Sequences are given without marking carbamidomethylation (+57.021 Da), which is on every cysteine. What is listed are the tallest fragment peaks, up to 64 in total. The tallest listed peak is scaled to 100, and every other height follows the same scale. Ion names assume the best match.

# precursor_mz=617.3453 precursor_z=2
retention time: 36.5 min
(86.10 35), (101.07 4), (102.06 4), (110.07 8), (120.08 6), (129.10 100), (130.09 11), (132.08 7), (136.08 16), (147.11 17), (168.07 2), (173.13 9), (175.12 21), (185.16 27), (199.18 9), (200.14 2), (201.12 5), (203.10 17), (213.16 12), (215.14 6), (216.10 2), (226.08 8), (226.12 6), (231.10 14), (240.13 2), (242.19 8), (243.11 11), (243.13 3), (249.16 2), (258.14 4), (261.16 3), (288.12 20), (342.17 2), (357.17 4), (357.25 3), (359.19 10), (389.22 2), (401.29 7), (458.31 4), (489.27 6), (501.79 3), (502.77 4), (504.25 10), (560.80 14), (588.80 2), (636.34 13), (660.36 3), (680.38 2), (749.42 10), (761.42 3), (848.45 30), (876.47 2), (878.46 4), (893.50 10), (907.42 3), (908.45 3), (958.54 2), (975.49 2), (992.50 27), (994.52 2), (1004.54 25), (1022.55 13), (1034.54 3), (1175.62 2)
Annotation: 147.11 -> y1+, 489.27 -> y4+, 636.34 -> y5+, 749.42 -> y6+, 878.46 -> y7+, 992.50 -> y8+, 560.80 -> y9++, 242.19 -> b2+, 958.54 -> b8+, 129.10 -> y1-H2O+, 130.09 -> y1-NH3+, 258.14 -> y2-H2O+, 975.49 -> y8-NH3+, 357.17 -> internal NEI, 86.10 -> immonium L/I, 102.06 -> immonium E, 120.08 -> immonium F
Ranked matches: {"IKNEIFNVEK": 0.99}
Modifications: none | Molecular formula: C56H92N14O17 | Calculated monoisotopic mass: 1232.6765 Da | Error: -0.4 ppm | Share of listed intensity explained: 42% | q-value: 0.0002 | Protein: Tektin (A0A7M7J286) | Residues: 381-390 | Organism: Nasonia vitripennis | Neutral mass: 1232.676 Da
Likely interfering peptide: TEGVSTSDIVAR (2+), giving 175.12 -> y1+, 231.10 -> b2+, 288.12 -> b3+, 458.31 -> y4+, 660.36 -> y6+, 761.42 -> y7+, 848.45 -> y8+, 1004.54 -> y10+

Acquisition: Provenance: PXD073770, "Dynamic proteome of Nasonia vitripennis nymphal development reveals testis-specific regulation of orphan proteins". The sample was obtained from Nasonia vitripennis. Protein digestion was performed with trypsin. The instrument in this experiment was Q Exactive HF.